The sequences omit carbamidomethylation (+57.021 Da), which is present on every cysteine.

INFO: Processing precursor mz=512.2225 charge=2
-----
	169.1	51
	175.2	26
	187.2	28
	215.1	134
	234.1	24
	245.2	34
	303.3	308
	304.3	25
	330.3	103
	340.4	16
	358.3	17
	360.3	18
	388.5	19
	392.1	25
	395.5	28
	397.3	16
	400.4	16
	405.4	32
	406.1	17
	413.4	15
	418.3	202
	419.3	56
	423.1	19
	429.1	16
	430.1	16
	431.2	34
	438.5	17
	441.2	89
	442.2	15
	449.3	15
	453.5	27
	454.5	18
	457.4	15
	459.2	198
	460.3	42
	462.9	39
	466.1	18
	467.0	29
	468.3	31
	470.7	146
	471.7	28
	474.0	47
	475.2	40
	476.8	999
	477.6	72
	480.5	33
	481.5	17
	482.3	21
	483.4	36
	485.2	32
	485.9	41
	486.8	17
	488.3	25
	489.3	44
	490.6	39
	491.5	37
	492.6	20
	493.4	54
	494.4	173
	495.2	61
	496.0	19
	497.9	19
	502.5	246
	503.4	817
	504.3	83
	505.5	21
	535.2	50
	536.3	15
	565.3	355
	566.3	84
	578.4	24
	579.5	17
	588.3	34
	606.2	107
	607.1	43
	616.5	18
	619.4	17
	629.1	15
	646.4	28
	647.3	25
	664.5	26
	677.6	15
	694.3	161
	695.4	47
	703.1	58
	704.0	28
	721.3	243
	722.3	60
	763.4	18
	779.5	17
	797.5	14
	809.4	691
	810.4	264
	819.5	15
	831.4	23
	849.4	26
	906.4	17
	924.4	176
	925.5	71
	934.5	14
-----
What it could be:
* VDN[Deamidated]EFDQR 99%
Modifications: deamidation on N3
Calculated monoisotopic mass: 1022.4305 Da
Error: -0.1 ppm
Matched intensity: 56%
Backbone bonds with an ion: 7 of 7
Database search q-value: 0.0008
Species: Mus musculus
Residues the ladder does not order: none
Fragment annotation:
  175.2 y1
  303.3 y2
  418.3 y3
  565.3 y4
  694.3 y5
  809.4 y6
  924.4 y7
  215.1 b2
  330.3 b3
  459.2 b4
  606.2 b5
  721.3 b6
  849.4 b7
  441.2 b4-H2O
  588.3 b5-H2O
  831.4 b7-H2O
  187.2 a2
  431.2 a4
  503.4 precursor-H2O²⁺
  419.3 y3 13C
  460.3 b4 13C
  566.3 y4 13C
  607.1 b5 13C
  695.4 y5 13C
  722.3 b6 13C
  810.4 y6 13C
  925.5 y7 13C

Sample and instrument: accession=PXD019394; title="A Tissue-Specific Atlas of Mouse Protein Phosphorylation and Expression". The analysed material came from Mus musculus. Sample conditions: run type: fraction series; material: brain; extract: whole proteome, in-gel tryptic digest; fraction: 1. Protease: trypsin. Spectra were recorded on LTQ Orbitrap using CID fragmentation. Fragments were measured at unit resolution, so match them within 0.5 m/z.